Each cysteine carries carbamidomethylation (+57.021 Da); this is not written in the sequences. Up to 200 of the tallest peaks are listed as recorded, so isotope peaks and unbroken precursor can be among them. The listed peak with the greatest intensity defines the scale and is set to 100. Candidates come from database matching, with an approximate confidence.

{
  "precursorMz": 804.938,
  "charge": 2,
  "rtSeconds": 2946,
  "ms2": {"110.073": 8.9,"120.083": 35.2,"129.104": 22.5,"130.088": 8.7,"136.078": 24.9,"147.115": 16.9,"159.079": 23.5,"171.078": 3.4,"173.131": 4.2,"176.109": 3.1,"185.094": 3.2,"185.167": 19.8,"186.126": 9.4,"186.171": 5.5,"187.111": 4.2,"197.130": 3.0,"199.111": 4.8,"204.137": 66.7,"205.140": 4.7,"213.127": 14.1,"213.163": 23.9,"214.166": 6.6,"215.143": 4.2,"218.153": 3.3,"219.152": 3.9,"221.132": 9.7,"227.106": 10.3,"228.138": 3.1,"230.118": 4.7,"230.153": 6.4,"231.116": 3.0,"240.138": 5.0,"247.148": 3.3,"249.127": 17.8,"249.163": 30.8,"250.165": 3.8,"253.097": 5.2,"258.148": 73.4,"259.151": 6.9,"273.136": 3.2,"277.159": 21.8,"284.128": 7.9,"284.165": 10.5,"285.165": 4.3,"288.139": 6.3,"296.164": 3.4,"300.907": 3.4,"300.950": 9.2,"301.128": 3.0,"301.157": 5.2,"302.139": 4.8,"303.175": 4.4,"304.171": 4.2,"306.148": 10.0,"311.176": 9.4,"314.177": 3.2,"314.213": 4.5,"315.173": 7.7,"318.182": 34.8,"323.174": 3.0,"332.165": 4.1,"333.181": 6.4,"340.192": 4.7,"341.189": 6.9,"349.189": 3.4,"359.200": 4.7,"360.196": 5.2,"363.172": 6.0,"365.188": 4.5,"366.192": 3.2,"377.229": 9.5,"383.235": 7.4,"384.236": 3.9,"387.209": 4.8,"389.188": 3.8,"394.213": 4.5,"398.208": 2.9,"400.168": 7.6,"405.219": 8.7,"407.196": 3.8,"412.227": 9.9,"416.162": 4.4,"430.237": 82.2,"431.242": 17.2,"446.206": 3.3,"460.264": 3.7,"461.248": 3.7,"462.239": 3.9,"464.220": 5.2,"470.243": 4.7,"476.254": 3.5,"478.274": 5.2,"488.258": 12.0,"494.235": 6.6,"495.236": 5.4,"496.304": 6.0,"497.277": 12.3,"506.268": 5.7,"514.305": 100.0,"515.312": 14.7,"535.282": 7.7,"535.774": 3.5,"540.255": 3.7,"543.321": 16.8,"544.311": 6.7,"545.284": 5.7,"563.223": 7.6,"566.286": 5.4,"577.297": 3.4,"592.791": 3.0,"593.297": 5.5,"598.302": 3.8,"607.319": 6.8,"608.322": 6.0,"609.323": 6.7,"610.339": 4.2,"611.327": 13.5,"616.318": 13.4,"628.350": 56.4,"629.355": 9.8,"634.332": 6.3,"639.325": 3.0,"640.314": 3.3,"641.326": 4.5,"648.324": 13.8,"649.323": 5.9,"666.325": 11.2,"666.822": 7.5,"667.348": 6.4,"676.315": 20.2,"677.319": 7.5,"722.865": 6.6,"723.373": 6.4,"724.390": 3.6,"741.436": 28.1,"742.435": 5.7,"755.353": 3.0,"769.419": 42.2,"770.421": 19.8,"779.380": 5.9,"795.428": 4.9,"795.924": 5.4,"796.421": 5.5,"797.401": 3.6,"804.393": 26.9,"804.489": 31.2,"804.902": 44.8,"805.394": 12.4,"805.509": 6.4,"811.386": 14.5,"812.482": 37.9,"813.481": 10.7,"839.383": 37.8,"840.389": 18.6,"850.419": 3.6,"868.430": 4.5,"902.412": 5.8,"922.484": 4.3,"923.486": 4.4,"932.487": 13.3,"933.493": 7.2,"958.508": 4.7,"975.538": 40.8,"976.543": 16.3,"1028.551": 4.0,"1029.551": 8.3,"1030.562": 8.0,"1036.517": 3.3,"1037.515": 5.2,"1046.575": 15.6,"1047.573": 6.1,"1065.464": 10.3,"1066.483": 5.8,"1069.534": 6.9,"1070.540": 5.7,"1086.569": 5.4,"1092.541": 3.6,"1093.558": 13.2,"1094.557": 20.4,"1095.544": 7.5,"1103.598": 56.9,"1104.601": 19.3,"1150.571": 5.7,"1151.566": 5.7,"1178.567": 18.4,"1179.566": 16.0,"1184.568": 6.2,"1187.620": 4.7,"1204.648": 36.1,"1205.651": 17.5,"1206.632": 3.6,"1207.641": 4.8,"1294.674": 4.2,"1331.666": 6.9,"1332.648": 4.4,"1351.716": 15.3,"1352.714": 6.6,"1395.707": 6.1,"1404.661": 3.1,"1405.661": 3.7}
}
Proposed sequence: TGVFTGAYAINPVNGK
Est. probability: 99%
Elemental formula: C73H113N19O22
Theoretical neutral mass: 1607.8308 Da
Source protein: Leucine--tRNA ligase (leuS, A0AAW8RHJ0)
Organism: Carnobacterium divergens
Precursor neutral mass: 1607.861 Da
Residues whose order the peaks leave open: T1-G2, P12-V13
Fragment assignments: y(1)+ (147.115), y(2)+ (204.137), y(3)+ (318.182), y(5)+ (514.305), y(6)+ (628.350), y(7)+ (741.436), y(9)+ (975.538), y(10)+ (1046.575), y(11)+ (1103.598), y(12)+ (1204.648), y(13)+ (1351.716), b(2)+ (159.079), b(3)+ (258.148), b(4)+ (405.219), b(5)+ (506.268), b(7)+ (634.332), b(8)+ (797.401), b(9)+ (868.430), y(1)-H2O+ (129.104), y(1)-NH3+ (130.088), y(2)-H2O+ (186.126), y(2)-NH3+ (187.111), y(3)-NH3+ (301.157), y(5)-NH3+ (497.277), y(6)-NH3+ (611.327), y(9)-NH3+ (958.508), y(10)-NH3+ (1029.551), y(11)-NH3+ (1086.569), y(12)-NH3+ (1187.620), b(3)-H2O+ (240.138), b(4)-H2O+ (387.209), b(5)-H2O+ (488.258), b(6)-H2O+ (545.284), b(7)-H2O+ (616.318), b(8)-H2O+ (779.380), b(9)-H2O+ (850.419), a(3)+ (230.153), a(5)+ (478.274), prec-H2O++ (795.924), int. PV (197.130), int. VF-CO (219.152), int. FT-CO (221.132), int. IN (228.138), int. TGA (230.118), int. FT-H2O (231.116), int. VF (247.148), int. FT (249.127), int. FTG-H2O (288.139), int. GVF (304.171), int. FTG (306.148), int. NPV (311.176), int. GAYA (363.172), int. YAIN (462.239), imm(F) (120.083), imm(Y) (136.078), y(2)+ isotope (205.140), b(3)+ isotope (259.151), y(5)+ isotope (515.312), y(6)+ isotope (629.355), y(7)+ isotope (742.435), prec-H2O++ isotope (796.421), y(9)+ isotope (976.543), y(10)-NH3+ isotope (1030.562), y(10)+ isotope (1047.573), y(11)+ isotope (1104.601), y(12)+ isotope (1205.651), y(13)+ isotope (1352.714)
Further peaks fit a co-eluting peptide: YLFDHYPELPEGK/2 at m/z 804.40, with b(2)+ (277.159), y(3)+ (333.181), y(4)+ (430.237), y(5)+ (543.321), b(5)+ (676.315), y(7)+ (769.419), b(6)+ (839.383), y(8)+ (932.487), b(9)+ (1178.567), y(10)+ (1184.568), b(11)+ (1404.661)

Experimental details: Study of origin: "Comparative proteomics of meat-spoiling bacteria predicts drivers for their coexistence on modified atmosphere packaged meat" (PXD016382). Conditions of this sample: material: bacterial cells; medium: meat simulation medium; time: exponential growth phase. Proteolysis was carried out with trypsin. Spectra from Q Exactive HF-X, fragmentation method HCD.